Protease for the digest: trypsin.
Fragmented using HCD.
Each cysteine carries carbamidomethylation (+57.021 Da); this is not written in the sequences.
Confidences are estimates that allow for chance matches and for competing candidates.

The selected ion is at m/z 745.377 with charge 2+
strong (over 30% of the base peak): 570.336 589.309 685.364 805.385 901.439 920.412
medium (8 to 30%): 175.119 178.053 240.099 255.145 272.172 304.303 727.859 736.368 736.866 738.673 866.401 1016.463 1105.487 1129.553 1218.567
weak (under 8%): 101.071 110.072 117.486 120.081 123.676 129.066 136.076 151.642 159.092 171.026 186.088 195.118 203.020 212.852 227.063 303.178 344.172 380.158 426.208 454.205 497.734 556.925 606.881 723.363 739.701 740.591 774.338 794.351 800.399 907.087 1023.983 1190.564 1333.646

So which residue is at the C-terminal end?
The residue is arginine (R).

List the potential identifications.
GFRLDTDDGQLPR (almost certain, 99%)

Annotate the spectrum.
ion	m/z
immonium Q	101.071
immonium F	120.081
y(1)	175.119
int GQ	186.088
y(2)-NH3	255.145
y(2)	272.172
b(3)-NH3	344.172
y(5)	570.336
b(5)	589.309
y(6)	685.364
precursor-H2O^2	736.368
precursor-NH3^2	736.866
b(7)	805.385
y(8)	901.439
b(8)	920.412
y(9)	1016.463
b(10)	1105.487
y(10)	1129.553
b(11)	1218.567

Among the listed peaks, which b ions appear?
b5, b7, b8, b10 and b11.